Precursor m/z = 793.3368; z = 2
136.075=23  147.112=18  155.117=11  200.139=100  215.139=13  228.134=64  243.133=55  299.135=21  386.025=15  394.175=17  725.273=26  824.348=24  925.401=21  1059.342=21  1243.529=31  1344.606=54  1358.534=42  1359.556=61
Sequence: NLDGNFTVESDSC[+57.0215]K
Probability: 0.90
Modified residues: carbamidomethylation on C13; Precursor error: -8.5 ppm; Matched intensity: 56%; Source protein: inositol-3-phosphate synthase (THAPSDRAFT_36788, B8CA22); Measured neutral mass: 1584.659 Da
Peaks accounted for: 147.112 (y1+ +K), 394.175 (y3+ +SC[+57.0215]), 725.273 (y6+ +ESD), 824.348 (y7+ +V), 925.401 (y8+ +T), 1243.529 (y11+ +GNF), 1358.534 (y12+ +D), 228.134 (b2+ +NL), 200.139 (a2+)

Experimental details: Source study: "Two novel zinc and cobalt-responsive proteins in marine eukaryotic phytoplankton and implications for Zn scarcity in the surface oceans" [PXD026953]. Recorded for this sample: organism: Thalassiosira pseudonana; strain: CCMP1335; material: whole cells; treatment: zinc added (no cobalt); time: log phase; medium: EDTA-buffered trace metal seawater medium. The peptides come from proteins digested with trypsin. Mass spectrometer: Q Exactive.